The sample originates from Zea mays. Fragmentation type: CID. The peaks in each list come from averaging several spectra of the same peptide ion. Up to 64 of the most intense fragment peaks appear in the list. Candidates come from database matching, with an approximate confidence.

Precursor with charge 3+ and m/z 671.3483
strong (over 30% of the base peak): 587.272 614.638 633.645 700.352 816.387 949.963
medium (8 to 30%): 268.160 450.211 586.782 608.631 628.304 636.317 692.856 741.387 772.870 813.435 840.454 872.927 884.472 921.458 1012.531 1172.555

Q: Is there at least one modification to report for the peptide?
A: Yes, the peptide carries carbamidomethylation on C6 and carbamidomethylation on C9.

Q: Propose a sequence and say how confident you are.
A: LGPLSC[+57.0215]IVC[+57.0215]QALLHESSK (firm)

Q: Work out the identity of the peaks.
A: 268.16 (b3), 450.21 (y4), 586.78 (y10^2+), 587.27 (y5), 614.64 (y16^3+), 628.30 (b6), 633.65 (y17^3+), 636.32 (y11^2+), 692.86 (y12^2+), 700.35 (y6), 741.39 (b7), 772.87 (y13^2+), 813.44 (y7), 816.39 (y14^2+), 840.45 (b8), 872.93 (y15^2+), 884.47 (y8), 921.46 (y16^2+), 949.96 (y17^2+), 1012.53 (y9), 1172.56 (y10)